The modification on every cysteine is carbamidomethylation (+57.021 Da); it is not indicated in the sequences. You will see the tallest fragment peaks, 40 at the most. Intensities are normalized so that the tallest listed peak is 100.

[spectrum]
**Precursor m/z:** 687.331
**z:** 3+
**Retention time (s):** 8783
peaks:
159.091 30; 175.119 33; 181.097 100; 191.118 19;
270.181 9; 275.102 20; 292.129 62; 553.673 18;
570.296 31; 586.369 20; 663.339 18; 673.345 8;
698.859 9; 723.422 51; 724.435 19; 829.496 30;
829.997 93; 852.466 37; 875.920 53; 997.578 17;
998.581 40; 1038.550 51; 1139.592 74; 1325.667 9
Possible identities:
1. YQQNEAWTWEHQALVR via the M+1 peak (0.85)
2. YQENEAWTWEHQALVR (0.05)
The fragments do not clearly separate these candidates.
PTMs: none | Formula: C93H131N27O27 | Bond coverage: 9 of 15 | Order taken from the database: Y1-Q2, Q3-E5, Q12-V15
Identified fragments (top candidate):
159.091,imm. W
175.119,y1
275.102,b2-NH3
292.129,b2
570.296,y9^2
586.369,y5
663.339,y10^2
698.859,y11^2
723.422,y6
852.466,y7
875.920,y14-NH3^2
1038.550,y8
1139.592,y9
1325.667,y10

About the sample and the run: Taxon: Pseudomonas putida KT2440. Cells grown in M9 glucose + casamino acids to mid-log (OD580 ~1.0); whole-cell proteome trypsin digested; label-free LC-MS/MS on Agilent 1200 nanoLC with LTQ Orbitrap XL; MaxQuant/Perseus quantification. Sample conditions: strain: PaW85 (KT2440 isogenic); material: whole cells; genotype: wild type; medium: M9 glucose + casamino acids; time: mid-log phase. Protease for the digest: trypsin. These spectra were measured on LTQ Orbitrap XL.